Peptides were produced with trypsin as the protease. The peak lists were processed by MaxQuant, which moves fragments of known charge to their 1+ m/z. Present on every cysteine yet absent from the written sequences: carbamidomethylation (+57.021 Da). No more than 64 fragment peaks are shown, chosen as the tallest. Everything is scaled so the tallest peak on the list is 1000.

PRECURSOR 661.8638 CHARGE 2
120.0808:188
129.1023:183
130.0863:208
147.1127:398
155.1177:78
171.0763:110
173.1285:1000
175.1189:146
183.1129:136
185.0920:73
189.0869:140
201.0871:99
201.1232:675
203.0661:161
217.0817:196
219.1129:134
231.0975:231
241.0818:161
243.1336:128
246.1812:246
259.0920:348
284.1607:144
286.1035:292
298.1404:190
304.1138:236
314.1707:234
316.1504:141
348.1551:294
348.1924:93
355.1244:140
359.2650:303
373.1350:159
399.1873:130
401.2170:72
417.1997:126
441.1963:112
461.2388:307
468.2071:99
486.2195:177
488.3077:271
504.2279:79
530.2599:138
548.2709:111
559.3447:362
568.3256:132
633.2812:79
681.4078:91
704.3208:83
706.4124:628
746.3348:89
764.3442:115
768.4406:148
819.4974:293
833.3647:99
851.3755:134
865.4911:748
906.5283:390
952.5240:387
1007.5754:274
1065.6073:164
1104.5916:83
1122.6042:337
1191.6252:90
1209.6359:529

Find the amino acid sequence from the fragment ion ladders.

The precursor ion at m/z 661.8638 carries charge 2+, so its neutral mass is 1321.713 Da.

y series | from C-terminus | start H2O + H+ (19.018):
y1 147.1127: +128.0949 = K
y2 246.1812: +99.0685 = V
y3 359.2650: +113.0838 = L/I
y4 488.3077: +129.0427 = E
y5 559.3447: +71.0370 = A
y6 706.4124: +147.0677 = F
y7 819.4974: +113.0850 = L/I
y8 906.5283: +87.0309 = S
y9 1007.5754: +101.0471 = T
y10 1122.6042: +115.0288 = D
y11 1209.6359: +87.0317 = S
What is left from the last y ion to MH+: 113.08 = L/I

b series (read from the N-terminus; start 1.007, a proton):
b2 201.1232: +200.1159 = a mass that would fit L/I + S, or T + V
b3 316.1504: +115.0272 = D
b4 417.1997: +101.0493 = T
b5 504.2279: +87.0282 = S

Peptide: ISDTSLFAELVK | calculated mass: 1321.713 Da. Note that the steps do not separate L from I.

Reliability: very strong, 99%
Annotated peaks: 120.0808 F immonium, 129.1023 y1-H2O, 130.0863 y1-NH3, 147.1127 y1, 171.0763 int TS-H2O, 173.1285 a2, 183.1129 b2-H2O, 189.0869 int TS, 201.0871 int AE, 201.1232 b2, 203.0661 int SD, 217.0817 int DT, 219.1129 int FA, 243.1336 int EL, 246.1812 y2, 286.1035 int SDT-H2O, 298.1404 b3-H2O, 304.1138 int SDT, 314.1707 int AEL, 316.1504 b3, 348.1551 int FAE, 348.1924 int SLF, 359.2650 y3, 399.1873 b4-H2O, 417.1997 b4, 461.2388 int LFAE, 486.2195 b5-H2O, 488.3077 y4, 504.2279 b5, 559.3447 y5, 706.4124 y6, 819.4974 y7, 906.5283 y8, 1007.5754 y9, 1104.5916 y10-H2O, 1122.6042 y10, 1191.6252 y11-H2O, 1209.6359 y11